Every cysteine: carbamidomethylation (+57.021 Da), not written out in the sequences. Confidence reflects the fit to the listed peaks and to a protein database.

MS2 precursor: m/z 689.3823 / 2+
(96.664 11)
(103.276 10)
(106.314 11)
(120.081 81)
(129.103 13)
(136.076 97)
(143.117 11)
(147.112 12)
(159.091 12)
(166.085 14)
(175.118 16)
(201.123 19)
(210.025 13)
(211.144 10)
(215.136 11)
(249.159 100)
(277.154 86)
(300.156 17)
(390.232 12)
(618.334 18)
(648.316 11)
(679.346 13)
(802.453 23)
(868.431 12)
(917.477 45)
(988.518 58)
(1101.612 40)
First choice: LYLADLAAAMGLR
Confidence: 0.50
Other possibilities: IYLADLAAAMGLR - 0.50
Measured neutral mass: 1376.750 Da
Fragment assignments, assuming the first: imm. Y at 136.076, y1+ at 175.118, a2+ at 249.159, b2+ at 277.154, int. LAD at 300.156, b3+ at 390.232, y6+ at 618.334, y8+ at 802.453, y9+ at 917.477, y10+ at 988.518, y11+ at 1101.612

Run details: Experimental condition: organism: human gut metagenome; material: feces; clinical group: healthy; extract: protein fraction from sequential DNA/RNA/protein extraction, in-gel tryptic digest. Peptides were generated by digestion with trypsin. These spectra were measured on Q Exactive HF.